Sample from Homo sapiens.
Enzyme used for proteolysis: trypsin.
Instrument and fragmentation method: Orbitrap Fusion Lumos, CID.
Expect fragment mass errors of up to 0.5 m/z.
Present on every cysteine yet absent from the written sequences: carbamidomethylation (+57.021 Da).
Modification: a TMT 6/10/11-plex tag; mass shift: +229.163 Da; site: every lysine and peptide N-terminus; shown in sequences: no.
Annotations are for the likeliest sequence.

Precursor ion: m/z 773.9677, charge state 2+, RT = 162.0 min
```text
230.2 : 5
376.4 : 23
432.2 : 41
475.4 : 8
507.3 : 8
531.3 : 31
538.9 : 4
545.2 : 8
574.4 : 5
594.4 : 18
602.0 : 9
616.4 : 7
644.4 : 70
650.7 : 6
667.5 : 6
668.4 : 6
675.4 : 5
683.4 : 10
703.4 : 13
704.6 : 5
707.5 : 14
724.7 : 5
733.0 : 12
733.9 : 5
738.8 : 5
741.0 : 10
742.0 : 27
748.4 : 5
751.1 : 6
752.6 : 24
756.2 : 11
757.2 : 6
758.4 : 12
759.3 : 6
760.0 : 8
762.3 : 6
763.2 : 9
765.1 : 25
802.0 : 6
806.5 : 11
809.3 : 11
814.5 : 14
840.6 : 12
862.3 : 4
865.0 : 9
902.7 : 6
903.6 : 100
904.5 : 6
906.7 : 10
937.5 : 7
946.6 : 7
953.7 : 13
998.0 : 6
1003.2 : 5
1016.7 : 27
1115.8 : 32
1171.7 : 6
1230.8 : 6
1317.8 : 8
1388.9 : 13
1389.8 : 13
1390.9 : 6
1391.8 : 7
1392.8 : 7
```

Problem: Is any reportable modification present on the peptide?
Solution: No, there is none to report.

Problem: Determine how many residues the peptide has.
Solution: 10 residues in total.

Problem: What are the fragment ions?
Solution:
y6: 903.6
b4: 644.4
b2: 432.2
y8: 1115.8
b3: 531.3
y7: 1016.7
parent-H2O++: 765.1
y1: 376.4
y3: 594.4
y4: 707.5
b7: 953.7
b6: 840.6
y5: 806.5
y2: 507.3
a4: 616.4
b9: 1171.7
y6 M+1: 904.5
y9: 1230.8

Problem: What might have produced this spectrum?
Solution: SDVLPVLSMK
Chance of being right: 0.99